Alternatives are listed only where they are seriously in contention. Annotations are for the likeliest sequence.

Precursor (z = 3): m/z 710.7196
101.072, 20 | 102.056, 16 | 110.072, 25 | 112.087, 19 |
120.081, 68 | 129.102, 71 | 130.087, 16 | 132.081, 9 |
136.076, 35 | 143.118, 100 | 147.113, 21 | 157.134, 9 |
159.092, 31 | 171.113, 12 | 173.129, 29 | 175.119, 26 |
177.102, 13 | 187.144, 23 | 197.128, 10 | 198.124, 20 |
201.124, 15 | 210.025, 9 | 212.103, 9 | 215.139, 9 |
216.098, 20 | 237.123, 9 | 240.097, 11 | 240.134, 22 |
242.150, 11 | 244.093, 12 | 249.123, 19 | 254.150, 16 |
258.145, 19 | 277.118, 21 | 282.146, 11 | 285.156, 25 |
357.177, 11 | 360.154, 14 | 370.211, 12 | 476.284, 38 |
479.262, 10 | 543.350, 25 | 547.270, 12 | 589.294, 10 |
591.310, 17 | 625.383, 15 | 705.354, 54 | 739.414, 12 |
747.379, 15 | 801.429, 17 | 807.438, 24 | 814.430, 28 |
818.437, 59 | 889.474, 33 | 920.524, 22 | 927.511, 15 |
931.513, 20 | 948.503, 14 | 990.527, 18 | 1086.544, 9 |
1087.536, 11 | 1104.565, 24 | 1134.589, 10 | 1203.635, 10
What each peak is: 175.119 y1+ +R; 476.284 y4+ +TLS; 591.310 y5+ +D; 705.354 y6+ +N; 818.437 y7+ +L; 889.474 y8+ +A; 990.527 y9+ +T; 1104.565 y10+ +N; 1203.635 y11+ +V; 814.430 b7+; 927.511 b8+ +I; 1087.536 y10-NH3+; 357.177 int(INE); 102.056 immonium E; 112.087 immonium R-NH3
Ranked matches:
1. IKESINEIVNTALNDTLSR | 0.99
Formula: C90H156N26O33
Theoretical neutral mass: 2129.1328 Da
Precursor mass error: +2.0 ppm
Intensity explained: 28%
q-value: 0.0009
Residues whose order the peaks leave open: I1-E7, T16-S18

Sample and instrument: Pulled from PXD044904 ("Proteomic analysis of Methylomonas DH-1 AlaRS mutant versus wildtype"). Source organism: Methylomonas sp. The sample: strain: DH-1; material: cells; medium: nitrate mineral salts medium with 20% methane. Enzymatic digestion was performed using trypsin. Acquisition details: instrument Q Exactive Plus, fragmentation HCD.